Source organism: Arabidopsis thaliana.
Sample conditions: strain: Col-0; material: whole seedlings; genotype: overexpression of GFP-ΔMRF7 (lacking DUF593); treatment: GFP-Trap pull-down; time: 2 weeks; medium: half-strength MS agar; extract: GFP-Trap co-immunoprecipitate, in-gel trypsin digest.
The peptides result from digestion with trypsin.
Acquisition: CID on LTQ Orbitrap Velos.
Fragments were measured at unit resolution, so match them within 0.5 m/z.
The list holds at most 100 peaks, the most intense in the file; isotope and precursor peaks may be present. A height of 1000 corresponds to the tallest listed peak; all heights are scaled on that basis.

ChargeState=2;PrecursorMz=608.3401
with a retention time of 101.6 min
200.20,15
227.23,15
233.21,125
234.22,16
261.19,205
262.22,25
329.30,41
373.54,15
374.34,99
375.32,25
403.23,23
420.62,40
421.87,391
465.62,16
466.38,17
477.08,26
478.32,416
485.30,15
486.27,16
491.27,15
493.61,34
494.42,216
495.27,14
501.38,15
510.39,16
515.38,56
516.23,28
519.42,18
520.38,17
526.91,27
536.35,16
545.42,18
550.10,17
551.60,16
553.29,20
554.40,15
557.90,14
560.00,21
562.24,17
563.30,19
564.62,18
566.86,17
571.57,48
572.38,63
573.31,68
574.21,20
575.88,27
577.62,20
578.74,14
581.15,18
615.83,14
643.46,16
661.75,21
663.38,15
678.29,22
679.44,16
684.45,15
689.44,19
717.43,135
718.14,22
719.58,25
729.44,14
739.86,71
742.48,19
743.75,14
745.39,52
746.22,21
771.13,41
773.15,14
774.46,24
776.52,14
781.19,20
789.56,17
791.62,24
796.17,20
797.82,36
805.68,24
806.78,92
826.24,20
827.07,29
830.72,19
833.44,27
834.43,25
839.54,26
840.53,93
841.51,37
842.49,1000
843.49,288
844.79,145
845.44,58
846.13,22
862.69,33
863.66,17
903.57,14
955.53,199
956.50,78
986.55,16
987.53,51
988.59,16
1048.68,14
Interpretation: IFLPD(+57.02)GLLDR
Conf.: highly likely
Other possibilities: none in contention
Calculated mass: 1214.6659 Da; Intensity explained: 54%; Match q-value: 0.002; Stretches of unproven order: I1-F2, G6-L7, L8-R10
Ions assigned:
y7	842.49
y8^2	478.32
y7^2	421.87
y7 13C	843.49
b2	261.19
y8	955.53
a2	233.21
b3	374.34
y8 13C	956.50
y5	573.31
y6	745.39
b3 13C	375.32
y3	403.23
y6 13C	746.22
y5 13C	574.21